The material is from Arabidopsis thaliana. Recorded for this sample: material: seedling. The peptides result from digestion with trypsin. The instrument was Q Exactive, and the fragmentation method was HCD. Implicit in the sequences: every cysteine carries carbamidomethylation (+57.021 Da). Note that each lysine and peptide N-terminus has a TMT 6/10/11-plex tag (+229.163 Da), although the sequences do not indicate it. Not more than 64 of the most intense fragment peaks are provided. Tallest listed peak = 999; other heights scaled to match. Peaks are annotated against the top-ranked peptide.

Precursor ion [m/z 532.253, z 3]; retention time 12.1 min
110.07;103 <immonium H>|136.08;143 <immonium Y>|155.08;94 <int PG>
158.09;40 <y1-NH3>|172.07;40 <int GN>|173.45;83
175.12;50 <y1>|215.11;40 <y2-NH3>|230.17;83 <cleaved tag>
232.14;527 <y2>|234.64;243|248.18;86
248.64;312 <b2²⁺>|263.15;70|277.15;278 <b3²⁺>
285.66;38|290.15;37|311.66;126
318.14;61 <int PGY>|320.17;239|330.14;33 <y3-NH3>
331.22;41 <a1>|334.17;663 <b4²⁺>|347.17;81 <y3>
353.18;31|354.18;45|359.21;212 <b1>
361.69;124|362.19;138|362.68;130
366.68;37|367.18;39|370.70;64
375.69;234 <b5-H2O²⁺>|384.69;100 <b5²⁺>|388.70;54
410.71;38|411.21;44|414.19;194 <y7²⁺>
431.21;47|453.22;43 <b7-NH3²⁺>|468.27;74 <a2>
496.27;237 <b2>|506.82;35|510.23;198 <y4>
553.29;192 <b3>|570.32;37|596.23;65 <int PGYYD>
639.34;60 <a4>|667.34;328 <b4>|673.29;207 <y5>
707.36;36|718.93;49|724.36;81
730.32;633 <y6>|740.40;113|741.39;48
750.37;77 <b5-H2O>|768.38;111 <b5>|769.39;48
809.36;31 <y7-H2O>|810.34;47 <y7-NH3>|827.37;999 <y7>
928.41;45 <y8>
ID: EHGNTPGYYDGR
P(correct): 0.99
Share of listed intensity explained: 76% | Backbone bonds with an ion: 11 of 11 | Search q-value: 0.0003 | Neutral mass: 1593.737 Da | Order not shown by the fragments: none